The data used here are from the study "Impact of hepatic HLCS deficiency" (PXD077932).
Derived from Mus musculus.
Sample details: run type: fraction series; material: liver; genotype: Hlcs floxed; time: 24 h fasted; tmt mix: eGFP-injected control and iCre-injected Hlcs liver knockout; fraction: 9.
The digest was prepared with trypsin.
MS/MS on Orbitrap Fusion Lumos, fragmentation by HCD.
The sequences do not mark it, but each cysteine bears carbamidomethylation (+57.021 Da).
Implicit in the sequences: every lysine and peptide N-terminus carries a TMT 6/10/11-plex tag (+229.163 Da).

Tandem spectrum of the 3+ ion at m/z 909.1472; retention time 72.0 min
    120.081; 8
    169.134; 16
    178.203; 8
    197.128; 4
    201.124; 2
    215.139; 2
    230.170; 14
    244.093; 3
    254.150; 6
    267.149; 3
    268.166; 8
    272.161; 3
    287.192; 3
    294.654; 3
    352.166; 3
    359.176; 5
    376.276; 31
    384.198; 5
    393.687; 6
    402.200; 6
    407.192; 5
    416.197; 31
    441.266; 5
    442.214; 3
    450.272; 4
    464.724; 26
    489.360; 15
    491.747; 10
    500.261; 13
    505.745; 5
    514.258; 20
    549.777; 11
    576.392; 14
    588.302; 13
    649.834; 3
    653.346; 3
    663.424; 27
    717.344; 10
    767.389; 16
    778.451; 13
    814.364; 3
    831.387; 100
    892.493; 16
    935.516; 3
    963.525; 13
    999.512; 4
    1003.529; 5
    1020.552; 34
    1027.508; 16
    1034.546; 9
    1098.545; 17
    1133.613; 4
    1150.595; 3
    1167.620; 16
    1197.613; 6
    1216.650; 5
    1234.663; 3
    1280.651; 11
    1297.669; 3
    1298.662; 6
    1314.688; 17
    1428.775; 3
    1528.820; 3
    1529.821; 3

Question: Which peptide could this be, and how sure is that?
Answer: GPGM[+15.9949]ENPVAVTIFFGANDSSLK [0.99]

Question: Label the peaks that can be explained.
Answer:
mz,ion
831.387,b6
1020.552,y8
376.276,y1
663.424,y4
1098.545,b9
1314.688,y10
169.134,int PV-CO
767.389,b6-CH4SO
1167.620,y9
892.493,y6
1027.508,b8
489.360,y2
230.170,whole tag
576.392,y3
963.525,y7
778.451,y5
588.302,b4
1280.651,b11-H2O
717.344,b5
1034.546,b9-CH4SO
268.166,int PVA
120.081,immonium F
254.150,int AVT-H2O
1197.613,b10
1298.662,b11
441.266,b3
1003.529,y8-NH3
1133.613,b10-CH4SO
197.128,int PV
999.512,a8
653.346,b5-CH4SO
1529.821,y12 isotope
1234.663,b11-CH4SO
1150.595,y9-NH3
244.093,int EN
1528.820,y12
352.166,int FFG
1297.669,y10-NH3
814.364,b6-NH3
272.161,int AVT
287.192,b1
201.124,int VT
215.139,int TI

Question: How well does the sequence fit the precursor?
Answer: The calculated m/z equals 909.1472; accordingly, the error equals 0.0 ppm.

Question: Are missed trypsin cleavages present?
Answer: Missed cleavages: none.

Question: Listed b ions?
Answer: b1, b3, b4, b5, b6, b8, b9, b10 and b11.